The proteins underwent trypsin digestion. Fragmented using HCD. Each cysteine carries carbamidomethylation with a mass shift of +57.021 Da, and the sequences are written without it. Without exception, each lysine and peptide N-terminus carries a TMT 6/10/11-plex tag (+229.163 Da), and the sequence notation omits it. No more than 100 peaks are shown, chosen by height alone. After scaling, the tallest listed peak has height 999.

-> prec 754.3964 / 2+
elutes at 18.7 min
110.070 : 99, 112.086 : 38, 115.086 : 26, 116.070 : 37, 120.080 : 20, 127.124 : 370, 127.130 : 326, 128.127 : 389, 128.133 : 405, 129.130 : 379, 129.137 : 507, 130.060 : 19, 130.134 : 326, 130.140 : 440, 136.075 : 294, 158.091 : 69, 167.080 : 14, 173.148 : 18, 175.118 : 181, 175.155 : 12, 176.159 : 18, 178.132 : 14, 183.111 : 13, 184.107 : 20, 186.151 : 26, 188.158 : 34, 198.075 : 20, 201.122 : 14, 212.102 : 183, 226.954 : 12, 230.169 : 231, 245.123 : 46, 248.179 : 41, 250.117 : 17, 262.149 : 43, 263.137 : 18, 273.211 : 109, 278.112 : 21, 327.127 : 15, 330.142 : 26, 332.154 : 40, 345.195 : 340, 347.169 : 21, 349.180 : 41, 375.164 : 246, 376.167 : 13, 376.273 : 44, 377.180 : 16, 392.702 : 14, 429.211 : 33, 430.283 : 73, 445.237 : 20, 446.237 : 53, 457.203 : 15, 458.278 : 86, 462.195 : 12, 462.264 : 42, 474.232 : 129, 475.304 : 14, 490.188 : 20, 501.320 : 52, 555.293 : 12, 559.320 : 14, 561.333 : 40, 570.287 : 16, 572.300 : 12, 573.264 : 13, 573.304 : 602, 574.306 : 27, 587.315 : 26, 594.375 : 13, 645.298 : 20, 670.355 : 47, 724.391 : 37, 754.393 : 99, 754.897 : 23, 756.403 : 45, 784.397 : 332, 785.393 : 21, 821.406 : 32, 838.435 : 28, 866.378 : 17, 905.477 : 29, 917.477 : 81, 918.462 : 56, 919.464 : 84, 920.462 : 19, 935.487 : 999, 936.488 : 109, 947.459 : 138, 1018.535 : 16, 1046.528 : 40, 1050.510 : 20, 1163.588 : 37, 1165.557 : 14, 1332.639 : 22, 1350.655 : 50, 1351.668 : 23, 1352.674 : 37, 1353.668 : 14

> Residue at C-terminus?
R = arginine.

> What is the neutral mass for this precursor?
It comes to 1506.778 Da, via (m/z − 1.00728) × 2.

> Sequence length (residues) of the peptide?
Its length is 11 residues.

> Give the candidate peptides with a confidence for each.
DLDPNYVLSSR
Probability: 99%

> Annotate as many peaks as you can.
imm(R-NH3) at 112.086, reporter ion at 127.124, reporter ion at 127.130, reporter ion at 128.127, reporter ion at 128.133, reporter ion at 129.130, reporter ion at 129.137, reporter ion at 130.134, reporter ion at 130.140, imm(Y) at 136.075, y1-NH3+ at 158.091, y1+ at 175.118, int. LS-H2O at 183.111, int. PN-CO at 184.107, int. LS at 201.122, int. PN at 212.102, intact tag at 230.169, y2-NH3+ at 245.123, int. NY-CO at 250.117, y2+ at 262.149, int. YV at 263.137, int. NY at 278.112, int. DPN at 327.127, y3-NH3+ at 332.154, b1+ at 345.195, y3+ at 349.180, int. PNY at 375.164, int. PNY M+1 at 376.167, int. NYV at 377.180, a2+ at 430.283, y4-NH3+ at 445.237, b2+ at 458.278, y4+ at 462.264, int. PNYV at 474.232, int. DPNY at 490.188, b3-H2O+ at 555.293, y5+ at 561.333, b3+ at 573.304, b3+ M+1 at 574.306, int. PNYVL at 587.315, b4+ at 670.355, y6+ at 724.391, p++ at 754.393, p++ M+1 at 754.897, a5+ at 756.403, b5+ at 784.397, b5+ M+1 at 785.393, y7-NH3+ at 821.406, y7+ at 838.435, y8-H2O+ at 917.477, y8-NH3+ at 918.462, a6+ at 919.464, a6+ M+1 at 920.462, y8+ at 935.487, y8+ M+1 at 936.488, b6+ at 947.459, a7+ at 1018.535, b7+ at 1046.528, y9+ at 1050.510, y10+ at 1163.588

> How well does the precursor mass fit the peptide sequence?
Using the theoretical m/z of 754.4013, one obtains an error of -6.5 ppm.

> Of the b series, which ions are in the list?
b1, b2, b3, b4, b5, b6 and b7.

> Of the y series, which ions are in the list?
y1, y2, y3, y4, y5, y6, y7, y8, y9 and y10.